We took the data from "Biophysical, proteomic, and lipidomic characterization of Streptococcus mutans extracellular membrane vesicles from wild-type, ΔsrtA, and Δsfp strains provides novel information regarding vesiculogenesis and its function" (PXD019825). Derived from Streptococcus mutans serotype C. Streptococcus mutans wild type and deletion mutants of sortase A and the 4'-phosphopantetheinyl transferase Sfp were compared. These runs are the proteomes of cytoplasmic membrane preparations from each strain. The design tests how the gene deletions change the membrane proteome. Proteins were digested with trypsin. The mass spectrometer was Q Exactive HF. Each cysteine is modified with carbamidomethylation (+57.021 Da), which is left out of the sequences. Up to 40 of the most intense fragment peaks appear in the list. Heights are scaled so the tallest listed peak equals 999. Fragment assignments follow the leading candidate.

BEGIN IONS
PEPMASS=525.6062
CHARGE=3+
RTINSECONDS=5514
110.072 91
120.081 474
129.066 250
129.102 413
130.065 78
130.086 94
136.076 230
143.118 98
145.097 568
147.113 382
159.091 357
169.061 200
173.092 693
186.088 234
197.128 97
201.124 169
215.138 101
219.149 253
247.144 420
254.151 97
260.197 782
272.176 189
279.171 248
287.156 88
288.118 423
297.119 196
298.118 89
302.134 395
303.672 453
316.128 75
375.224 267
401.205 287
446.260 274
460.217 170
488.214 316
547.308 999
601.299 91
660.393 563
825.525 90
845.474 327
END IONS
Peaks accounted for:
  147.113 y1
  260.197 y2
  375.224 y3
  446.260 y4
  547.308 y5
  660.393 y6
  845.474 y8
  173.092 b2
  302.134 b3
  488.214 b4
  601.299 b5
  129.102 y1-H2O
  130.086 y1-NH3
  145.097 a2
  460.217 a4
  186.088 internal GQ
  197.128 internal IT-H2O
  215.138 internal IT
  288.118 internal TAD
  298.118 internal EW-H2O
  316.128 internal EW
  401.205 internal ITAD
  159.091 imm W
Best candidate: TAEWIEGQITADLK
Match probability: 99%
Runners-up: none
Modifications: none; Chemical formula: C70H111N17O24; Intensity explained: 69%; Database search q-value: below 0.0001; Protein match: Triosephosphate isomerase (tpiA, P72484); Residues: 140-153; Organism: Streptococcus mutans; Measured neutral mass: 1573.797 Da; Stretches of unproven order: T1-A2, G7-Q8